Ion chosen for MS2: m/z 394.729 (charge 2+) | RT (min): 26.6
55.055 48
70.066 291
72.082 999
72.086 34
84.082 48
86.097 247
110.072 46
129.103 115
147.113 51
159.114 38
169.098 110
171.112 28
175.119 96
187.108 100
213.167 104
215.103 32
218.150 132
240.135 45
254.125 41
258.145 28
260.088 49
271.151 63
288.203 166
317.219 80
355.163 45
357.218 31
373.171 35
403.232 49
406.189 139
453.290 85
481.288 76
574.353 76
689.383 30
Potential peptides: {"VDGSLVAK": "95%"}
Share of listed intensity explained: 59% | Backbone bonds with an ion: 5 of 7 | Order not shown by the fragments: G3-L5
Labelled peaks: imm V at 72.082, imm L/I at 86.097, y2 at 218.150, y1-H2O at 129.103, a2 at 187.108, y3 at 317.219, y6 at 574.353, y1 at 147.113, internal DGS at 260.088, imm K-NH3 at 84.082, internal GSL-H2O at 240.135, internal DGSL at 373.171, b2 at 215.103, y7 at 689.383, internal GSL at 258.145, internal VA at 171.112

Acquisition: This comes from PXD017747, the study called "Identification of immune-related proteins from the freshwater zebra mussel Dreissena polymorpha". The sample comes from Dreissena polymorpha. Hemolymph centrifuged into hemocytes (Tri-reagent extraction) and plasma (acetone precipitation); short SDS-PAGE migration, single band, trypsin digestion; nanoLC C18 90 min gradient, Q Exactive HF data-dependent Top20, spectral counting. The digestion used trypsin. Instrument | Q Exactive HF.